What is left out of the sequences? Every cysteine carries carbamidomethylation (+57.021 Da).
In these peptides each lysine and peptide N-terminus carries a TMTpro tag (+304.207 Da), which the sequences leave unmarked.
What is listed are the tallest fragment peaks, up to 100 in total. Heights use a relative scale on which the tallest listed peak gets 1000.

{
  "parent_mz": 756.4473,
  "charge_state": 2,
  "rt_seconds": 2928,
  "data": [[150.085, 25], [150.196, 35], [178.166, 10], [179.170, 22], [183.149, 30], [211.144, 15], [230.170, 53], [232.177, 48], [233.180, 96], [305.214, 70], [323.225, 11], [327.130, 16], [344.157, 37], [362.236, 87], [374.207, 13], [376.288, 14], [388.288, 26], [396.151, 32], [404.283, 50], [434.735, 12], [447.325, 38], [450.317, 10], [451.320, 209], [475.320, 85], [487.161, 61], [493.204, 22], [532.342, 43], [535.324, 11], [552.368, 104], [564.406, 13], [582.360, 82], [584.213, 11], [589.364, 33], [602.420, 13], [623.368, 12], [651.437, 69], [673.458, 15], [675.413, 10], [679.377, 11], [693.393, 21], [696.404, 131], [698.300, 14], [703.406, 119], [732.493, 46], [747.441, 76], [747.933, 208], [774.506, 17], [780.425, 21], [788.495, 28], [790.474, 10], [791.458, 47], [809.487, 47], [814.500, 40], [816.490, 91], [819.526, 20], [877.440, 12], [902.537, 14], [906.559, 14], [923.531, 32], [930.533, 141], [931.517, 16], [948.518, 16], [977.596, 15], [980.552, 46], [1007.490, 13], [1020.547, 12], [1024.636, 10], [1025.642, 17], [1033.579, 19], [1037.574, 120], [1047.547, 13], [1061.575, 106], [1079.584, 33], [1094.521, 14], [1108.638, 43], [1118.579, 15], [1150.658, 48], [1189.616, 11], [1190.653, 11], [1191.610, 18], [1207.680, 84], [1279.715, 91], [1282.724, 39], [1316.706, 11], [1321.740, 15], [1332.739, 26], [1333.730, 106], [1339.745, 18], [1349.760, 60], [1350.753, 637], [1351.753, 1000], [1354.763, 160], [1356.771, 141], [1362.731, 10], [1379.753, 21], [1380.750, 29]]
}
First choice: GLGGNLNMK (0.99)
Intensity explained: 33% | Bonds covered: 8 of 8 | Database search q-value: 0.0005 | Protein: Cytoplasmic dynein 2 heavy chain 1 (Dync2h1, Q45VK7) | Residues: 2195-2203 | Precursor neutral mass: 1510.880 Da | Order not shown by the fragments: none
Fragment annotation: cleaved tag (305.214) | b1 (362.236) | a2 (447.325) | y1 (451.320) | b2 (475.320) | b3 (532.342) | y2 (582.360) | b4 (589.364) | a5 (675.413) | y3-NH3 (679.377) | y3 (696.404) | b5 (703.406) | prec-H2O^2 (747.441) | prec-NH3^2 (747.933) | a6 (788.495) | y4 (809.487) | b6 (816.490) | a7 (902.537) | y5 (923.531) | b7 (930.533) | y6 (980.552) | y7-NH3 (1020.547) | a8 (1033.579) | y7 (1037.574) | b8 (1061.575) | y8 (1150.658)

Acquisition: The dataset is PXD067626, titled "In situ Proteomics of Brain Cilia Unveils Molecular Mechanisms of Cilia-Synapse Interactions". Taxonomy: Mus musculus. Sample conditions: extract: streptavidin-enriched biotinylated proteins; fraction: fraction 9. Proteins were proteolysed with trypsin. Precursor fragmentation: HCD.